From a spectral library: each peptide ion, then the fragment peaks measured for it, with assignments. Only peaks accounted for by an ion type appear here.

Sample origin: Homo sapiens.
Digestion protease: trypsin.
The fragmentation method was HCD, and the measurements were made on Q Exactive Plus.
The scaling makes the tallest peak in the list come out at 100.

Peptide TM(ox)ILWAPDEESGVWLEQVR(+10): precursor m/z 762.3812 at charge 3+
1083.584 31 <y9>
996.557 22 <y8>
939.532 16 <y7>
840.463 100 <y6>
732.378 33 <b6>
714.365 16 <b6-H2O>
668.379 15 <b6-CH4SO>
661.344 18 <b5>
654.383 48 <y5>
633.349 10 <a5>
541.298 43 <y4>
475.255 21 <b4>
471.171 18 <int PDEE>
362.174 28 <b3>
342.129 24 <int PDE>
300.173 9 <int LW>
284.197 8 <y2>
272.177 9 <int LW-CO>
249.091 42 <b2>
213.087 35 <int PD>
185.127 22 <y1>
159.092 50 <W immonium>
Certainty: near certain

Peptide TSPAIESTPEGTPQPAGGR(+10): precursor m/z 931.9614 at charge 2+
1577.796 4 <y16>
1506.743 9 <y15>
1393.661 40 <y14>
1375.647 5 <y14-H2O>
1264.615 35 <y13>
1177.577 17 <y12>
1076.539 100 <y11>
1058.540 4 <y11-H2O>
979.501 4 <y10>
850.446 9 <y9>
837.912 12 <y17++>
692.376 23 <y7>
599.309 12 <b6>
581.290 9 <b6-H2O>
498.260 4 <int PAIES>
470.261 6 <b5>
467.260 15 <y5>
452.252 7 <b5-H2O>
442.270 4 <a5>
411.224 21 <int PAIE>
385.171 4 <int TPEG>
357.178 16 <b4>
339.167 6 <b4-H2O>
282.182 12 <int PAI>
256.129 5 <int SPA>
243.134 4 <int IE>
169.098 23 <int PA>
Certainty: near certain

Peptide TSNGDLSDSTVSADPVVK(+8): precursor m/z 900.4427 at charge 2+
1497.758 10 <y15>
1325.705 17 <y13>
1212.623 58 <y12>
1125.591 24 <y11>
1010.560 21 <y10>
923.530 13 <y9>
822.484 14 <y8>
723.414 38 <y7>
636.379 8 <y6>
588.262 5 <b6>
570.254 6 <b6-H2O>
565.344 15 <y5>
475.177 19 <b5>
458.154 7 <b5-NH3>
457.171 10 <b5-H2O>
450.317 100 <y4>
374.130 6 <int SNGD>
360.149 6 <b4>
296.199 8 <int PVV>
287.099 21 <int NGD>
285.120 5 <b3-H2O>
254.196 19 <y2>
197.129 8 <int PV>
189.087 9 <b2>
172.072 14 <int NG>
169.134 5 <int PV-CO>
161.093 9 <a2>
155.127 10 <y1>
Certainty: near certain